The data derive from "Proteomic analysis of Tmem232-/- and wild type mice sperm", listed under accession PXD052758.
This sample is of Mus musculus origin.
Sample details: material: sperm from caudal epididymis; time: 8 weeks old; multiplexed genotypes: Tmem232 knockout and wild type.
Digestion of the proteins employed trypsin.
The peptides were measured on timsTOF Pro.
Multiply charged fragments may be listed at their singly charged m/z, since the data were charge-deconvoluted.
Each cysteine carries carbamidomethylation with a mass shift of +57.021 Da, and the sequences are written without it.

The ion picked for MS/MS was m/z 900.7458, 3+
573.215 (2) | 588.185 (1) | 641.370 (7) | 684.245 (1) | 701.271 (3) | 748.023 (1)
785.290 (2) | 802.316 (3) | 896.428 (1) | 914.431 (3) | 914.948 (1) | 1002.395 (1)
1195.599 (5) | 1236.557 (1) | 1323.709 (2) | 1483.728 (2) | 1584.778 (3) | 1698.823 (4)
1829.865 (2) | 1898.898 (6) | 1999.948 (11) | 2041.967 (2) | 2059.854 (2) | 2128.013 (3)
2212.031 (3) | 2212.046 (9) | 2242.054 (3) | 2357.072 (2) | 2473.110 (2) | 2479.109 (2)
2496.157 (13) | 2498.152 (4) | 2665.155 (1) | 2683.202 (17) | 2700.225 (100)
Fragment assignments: 641.370 y5, 1195.599 y10, 1323.709 y11 +K, 1483.728 y12 +C, 1584.778 y13 +T, 1698.823 y14 +N, 914.431 y15^2+ +E, 1898.898 y16 +A, 1999.948 y17 +T, 2128.013 y18 +Q, 2242.054 y19 +N, 2357.072 y20 +D, 1236.557 y21^2+ +D, 573.215 b5, 701.271 b6 +Q, 802.316 b7 +T, 1002.395 b9 +AE, 2059.854 b18, 684.245 b6-17, 785.290 b7-17, 2700.225 precursor
Matches:
  LDDDNQTAENTCKPAEEQPQQLR: 0.99
Modifications: only the fixed ones | Chemical formula: C108H174N34O45S | Precursor error: +2.3 ppm | Share of listed intensity explained: 74% | Protein match: Sperm-associated microtubule inner protein 10 (Spmip10, Q9D9I1) | Taxon: Mus musculus | Neutral mass: 2699.216 Da | Residues whose order the peaks leave open: L1-D2, P14-Q18, P19-R23